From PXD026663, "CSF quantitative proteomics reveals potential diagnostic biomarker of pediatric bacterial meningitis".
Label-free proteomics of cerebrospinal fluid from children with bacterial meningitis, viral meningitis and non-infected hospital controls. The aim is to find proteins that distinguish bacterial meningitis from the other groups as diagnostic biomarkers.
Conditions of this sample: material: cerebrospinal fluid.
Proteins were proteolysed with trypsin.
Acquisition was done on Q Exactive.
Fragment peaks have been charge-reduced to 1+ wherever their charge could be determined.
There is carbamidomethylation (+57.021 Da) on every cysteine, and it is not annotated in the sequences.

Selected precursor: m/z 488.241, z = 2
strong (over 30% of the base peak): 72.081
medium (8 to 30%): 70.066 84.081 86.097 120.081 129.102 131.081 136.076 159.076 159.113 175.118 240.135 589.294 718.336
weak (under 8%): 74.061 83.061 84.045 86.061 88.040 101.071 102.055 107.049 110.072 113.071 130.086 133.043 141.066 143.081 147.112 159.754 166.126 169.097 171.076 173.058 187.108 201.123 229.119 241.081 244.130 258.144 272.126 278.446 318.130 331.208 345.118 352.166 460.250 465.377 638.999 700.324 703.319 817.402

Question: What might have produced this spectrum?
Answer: ASVEEEGVR, 0.99

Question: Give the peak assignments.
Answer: 175.12 is y(1), 331.21 is y(3), 460.25 is y(4), 589.29 is y(5), 718.34 is y(6), 817.40 is y(7), 159.08 is b(2), 258.14 is b(3), 700.32 is y(6)-H2O, 141.07 is b(2)-H2O, 240.14 is b(3)-H2O, 131.08 is a(2), 159.11 is internal SV-CO, 169.10 is internal SV-H2O, 187.11 is internal SV, 201.12 is internal VE-CO, 229.12 is internal VE, 72.08 is imm. V, 84.05 is imm. E-H2O, 102.06 is imm. E

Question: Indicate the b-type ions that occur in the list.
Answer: b2 and b3.

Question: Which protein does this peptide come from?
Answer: Cystatin-C (CST3, P01034), residues 42 to 50.